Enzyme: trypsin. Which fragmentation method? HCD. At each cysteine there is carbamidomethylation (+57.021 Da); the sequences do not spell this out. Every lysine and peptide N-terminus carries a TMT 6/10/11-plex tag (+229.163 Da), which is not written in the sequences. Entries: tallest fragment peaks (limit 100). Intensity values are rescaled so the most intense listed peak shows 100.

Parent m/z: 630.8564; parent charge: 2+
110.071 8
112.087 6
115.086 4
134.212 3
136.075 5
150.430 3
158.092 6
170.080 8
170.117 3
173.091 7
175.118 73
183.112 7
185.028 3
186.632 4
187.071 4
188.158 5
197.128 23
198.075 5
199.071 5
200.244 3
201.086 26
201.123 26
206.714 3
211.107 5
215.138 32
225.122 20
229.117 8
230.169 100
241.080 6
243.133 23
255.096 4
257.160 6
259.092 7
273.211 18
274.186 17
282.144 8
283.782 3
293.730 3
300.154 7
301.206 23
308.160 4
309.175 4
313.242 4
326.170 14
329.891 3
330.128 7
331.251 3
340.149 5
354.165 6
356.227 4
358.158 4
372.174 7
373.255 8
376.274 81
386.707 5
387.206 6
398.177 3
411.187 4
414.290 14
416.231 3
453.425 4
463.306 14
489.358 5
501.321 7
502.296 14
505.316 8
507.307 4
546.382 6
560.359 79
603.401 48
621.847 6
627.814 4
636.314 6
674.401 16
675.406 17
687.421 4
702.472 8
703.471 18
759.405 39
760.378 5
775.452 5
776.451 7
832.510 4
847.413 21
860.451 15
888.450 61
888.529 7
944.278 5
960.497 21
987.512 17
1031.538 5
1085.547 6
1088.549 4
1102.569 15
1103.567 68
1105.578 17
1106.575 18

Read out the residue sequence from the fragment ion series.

Converting the precursor at m/z 630.8564 (2+) to neutral mass gives 1259.698 Da.

Start at 19.018 (water plus a proton) and follow the y series from the C-terminus:
y1 175.118: +156.100 = R
y2 274.186: +99.068 = V
y3 373.255: +99.069 = V
y4 502.296: +129.041 = E
y6 760.378: +258.082 = a gap consistent with E + E
y7 847.413: +87.035 = S
y8 960.497: +113.084 = L/I
Intact peptide (MH+) less the final y ion: 300.21 = A with the terminal +229.16

Here is the b series, read from the N-terminus and starting from a proton (1.007):
b1 301.206: +300.199 = A with the terminal +229.16
b2 414.290: +113.084 = L/I
b3 501.321: +87.031 = S
b5 759.405: +258.084 = a gap consistent with E + E
b6 888.450: +129.045 = E
b7 987.512: +99.062 = V
Gap from the last b ion to MH+ - H2O: 255.18 = maybe R + V; order not shown

These singly charged ions give only part of the sequence: ALS(258.084 Da)EVVR. Mass does not tell L from I, so L stands for either.

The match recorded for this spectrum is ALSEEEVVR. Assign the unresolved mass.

258.084 = EE (calculated 258.085)
Total: 1259.692 Da calculated, 1259.698 Da from the precursor.

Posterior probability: 0.99
Fragment matches: imm(R-NH3) (112.087), y1-NH3 (158.092), y1 (175.118), intact tag (230.169), y2-NH3 (257.160), a1 (273.211), y2 (274.186), b1 (301.206), internal-EEV-H2O (340.149), y3-NH3 (356.227), internal-EEV (358.158), y3 (373.255), b2 (414.290), b3 (501.321), y4 (502.296), p-H2O(2+) (621.847), b5 (759.405), y6 (760.378), y7 (847.413), a6 (860.451), b6 (888.450), y8 (960.497), b7 (987.512)